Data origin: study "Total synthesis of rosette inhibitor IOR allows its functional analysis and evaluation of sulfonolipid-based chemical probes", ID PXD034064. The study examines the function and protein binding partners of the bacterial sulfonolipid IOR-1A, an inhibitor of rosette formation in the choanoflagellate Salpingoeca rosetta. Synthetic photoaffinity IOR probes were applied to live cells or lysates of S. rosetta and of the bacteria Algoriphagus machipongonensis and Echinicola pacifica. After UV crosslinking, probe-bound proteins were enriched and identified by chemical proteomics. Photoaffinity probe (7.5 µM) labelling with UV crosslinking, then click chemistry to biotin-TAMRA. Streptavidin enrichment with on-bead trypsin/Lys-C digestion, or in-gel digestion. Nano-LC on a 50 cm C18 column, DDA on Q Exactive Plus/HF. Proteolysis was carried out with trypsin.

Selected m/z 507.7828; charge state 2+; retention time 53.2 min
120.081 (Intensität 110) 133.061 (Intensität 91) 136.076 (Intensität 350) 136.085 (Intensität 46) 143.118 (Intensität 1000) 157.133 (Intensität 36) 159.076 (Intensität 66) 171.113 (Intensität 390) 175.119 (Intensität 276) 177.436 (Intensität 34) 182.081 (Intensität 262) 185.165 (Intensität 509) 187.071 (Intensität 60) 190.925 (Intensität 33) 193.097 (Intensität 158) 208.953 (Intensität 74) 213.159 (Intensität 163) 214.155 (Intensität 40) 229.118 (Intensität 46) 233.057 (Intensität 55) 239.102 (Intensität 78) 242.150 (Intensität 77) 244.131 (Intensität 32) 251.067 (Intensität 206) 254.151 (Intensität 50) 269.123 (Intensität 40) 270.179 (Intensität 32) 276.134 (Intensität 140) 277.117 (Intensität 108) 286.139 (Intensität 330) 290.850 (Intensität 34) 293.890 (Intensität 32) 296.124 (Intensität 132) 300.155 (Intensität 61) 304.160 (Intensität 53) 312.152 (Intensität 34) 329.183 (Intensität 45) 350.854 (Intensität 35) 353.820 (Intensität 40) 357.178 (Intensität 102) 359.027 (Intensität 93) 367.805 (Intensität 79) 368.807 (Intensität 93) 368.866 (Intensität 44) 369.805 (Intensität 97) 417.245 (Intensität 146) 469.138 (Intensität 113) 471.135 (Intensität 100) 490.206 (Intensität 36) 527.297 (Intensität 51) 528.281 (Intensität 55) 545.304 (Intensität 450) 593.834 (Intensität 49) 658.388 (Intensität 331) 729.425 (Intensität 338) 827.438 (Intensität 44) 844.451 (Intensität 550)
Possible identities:
  GLDAIQLER: 0.99
Modifications: none; Chemical formula: C43H75N13O15; Calculated monoisotopic mass: 1013.5506 Da; Intensity explained: 55%; Bond coverage: 7 of 8; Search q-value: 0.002; Species: Echinicola pacifica
Peak assignments: 143.118 is a2, 159.076 is internal DA-CO, 171.113 is b2, 175.119 is y1, 187.071 is internal DA, 214.155 is internal IQ-CO, 229.118 is internal LD, 242.150 is internal IQ, 286.139 is b3, 300.155 is internal LDA, 304.160 is y2, 329.183 is a4, 357.178 is b4, 417.245 is y3, 527.297 is y4-H2O, 528.281 is y4-NH3, 545.304 is y4, 658.388 is y5, 729.425 is y6, 844.451 is y7